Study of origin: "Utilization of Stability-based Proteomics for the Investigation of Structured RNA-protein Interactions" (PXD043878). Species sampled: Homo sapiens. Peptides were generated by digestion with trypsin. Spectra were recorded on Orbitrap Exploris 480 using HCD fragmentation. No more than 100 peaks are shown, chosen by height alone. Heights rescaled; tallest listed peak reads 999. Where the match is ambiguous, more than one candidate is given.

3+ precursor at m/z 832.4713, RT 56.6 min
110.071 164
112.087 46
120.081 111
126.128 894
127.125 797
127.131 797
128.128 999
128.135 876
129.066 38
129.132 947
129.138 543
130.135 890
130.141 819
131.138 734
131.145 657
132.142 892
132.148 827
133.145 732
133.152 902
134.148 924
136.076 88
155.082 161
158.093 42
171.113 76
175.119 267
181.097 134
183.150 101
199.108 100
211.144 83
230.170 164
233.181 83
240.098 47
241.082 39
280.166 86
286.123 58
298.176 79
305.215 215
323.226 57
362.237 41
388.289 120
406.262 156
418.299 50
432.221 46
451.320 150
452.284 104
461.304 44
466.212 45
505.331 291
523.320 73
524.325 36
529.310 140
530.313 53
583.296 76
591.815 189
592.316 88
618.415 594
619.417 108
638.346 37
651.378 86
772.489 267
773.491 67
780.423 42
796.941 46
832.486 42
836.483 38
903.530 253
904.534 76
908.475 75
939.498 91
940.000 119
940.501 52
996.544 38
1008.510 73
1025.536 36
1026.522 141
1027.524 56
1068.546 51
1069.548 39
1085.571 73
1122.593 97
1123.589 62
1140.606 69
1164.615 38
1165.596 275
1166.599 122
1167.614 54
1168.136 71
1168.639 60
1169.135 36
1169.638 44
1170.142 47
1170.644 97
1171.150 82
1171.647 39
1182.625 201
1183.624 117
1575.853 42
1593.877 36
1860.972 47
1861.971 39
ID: (+304.21)-TVIPGMPTVIPPGLTREQER
Estimated confidence: 99%
Modified residues: a TMTpro tag on the N-terminus
Molecular formula: C104[13C]7H188N28[15N]2O32S
Theoretical neutral mass: 2494.3902 Da
Intensity explained: 85%
Residues the ladder does not order: P4-G5, P7-I10, P12-E17, Q18-E19
Assigned peaks: 175.119 y1, 432.221 y3, 1085.571 y9, 1182.625 y10, 591.815 y10(2+), 796.941 y14(2+), 939.498 y17(2+), 406.262 b1, 505.331 b2, 618.415 b3, 772.489 b5, 903.530 b6, 158.093 y1-NH3, 1068.546 y9-NH3, 1164.615 y10-H2O, 1165.596 y10-NH3, 583.296 y10-NH3(2+), 1575.853 y14-NH3, 1860.972 y17-NH3, 155.082 internal-PG, 171.113 internal-GL, 181.097 internal-PT-H2O, 183.150 internal-IP-CO, 199.108 internal-PT, 211.144 internal-IP, 280.166 internal-PTV-H2O, 286.123 internal-PGM, 298.176 internal-PTV, 112.087 R-NH3 immonium, 305.215 tag ion, 126.128 tag reporter, 127.125 tag reporter, 127.131 tag reporter, 128.128 tag reporter, 128.135 tag reporter, 129.132 tag reporter, 129.138 tag reporter, 130.135 tag reporter, 130.141 tag reporter, 131.138 tag reporter, 131.145 tag reporter, 132.142 tag reporter, 132.148 tag reporter, 133.145 tag reporter, 133.152 tag reporter, 134.148 tag reporter, 592.316 y10(2+) 13C, 619.417 b3 13C, 773.491 b5 13C, 904.534 b6 13C, 940.000 y17(2+) 13C, 940.501 y17(2+) 13C2, 1069.548 y9-NH3 13C, 1166.599 y10-NH3 13C, 1183.624 y10 13C, 1861.971 y17-NH3 13C